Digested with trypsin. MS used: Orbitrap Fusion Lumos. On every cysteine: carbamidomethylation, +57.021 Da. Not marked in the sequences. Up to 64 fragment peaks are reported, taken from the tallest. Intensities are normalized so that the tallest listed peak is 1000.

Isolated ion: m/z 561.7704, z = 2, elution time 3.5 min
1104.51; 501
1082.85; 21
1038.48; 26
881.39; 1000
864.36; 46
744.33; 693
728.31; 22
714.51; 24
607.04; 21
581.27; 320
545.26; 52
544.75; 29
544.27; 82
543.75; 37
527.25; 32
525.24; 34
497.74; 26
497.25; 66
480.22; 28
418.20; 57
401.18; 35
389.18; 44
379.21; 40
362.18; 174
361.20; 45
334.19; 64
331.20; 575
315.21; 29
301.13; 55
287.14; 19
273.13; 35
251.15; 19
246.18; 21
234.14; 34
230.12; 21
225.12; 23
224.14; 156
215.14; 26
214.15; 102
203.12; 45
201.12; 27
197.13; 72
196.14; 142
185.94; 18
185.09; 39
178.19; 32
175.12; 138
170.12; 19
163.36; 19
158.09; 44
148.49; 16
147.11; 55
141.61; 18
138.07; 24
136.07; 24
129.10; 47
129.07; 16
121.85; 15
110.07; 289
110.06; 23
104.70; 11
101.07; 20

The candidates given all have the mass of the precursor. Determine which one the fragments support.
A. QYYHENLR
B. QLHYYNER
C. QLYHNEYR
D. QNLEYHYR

QLHYYNER (B).

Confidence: very high
Peak labels: 101.07 a1; 110.07 immonium H; 136.07 immonium Y; 158.09 y1-NH3; 175.12 y1; 214.15 a2; 224.14 b2-H2O; 225.12 b2-NH3; 251.15 internal-LH; 273.13 internal-HY-CO; 287.14 y2-NH3; 301.13 internal-HY; 361.20 b3-H2O; 362.18 b3-NH3; 379.21 b3; 401.18 y3-NH3; 418.20 y3; 497.74 y7++; 525.24 b4-NH3; 581.27 y4; 744.33 y5; 864.36 y6-NH3; 881.39 y6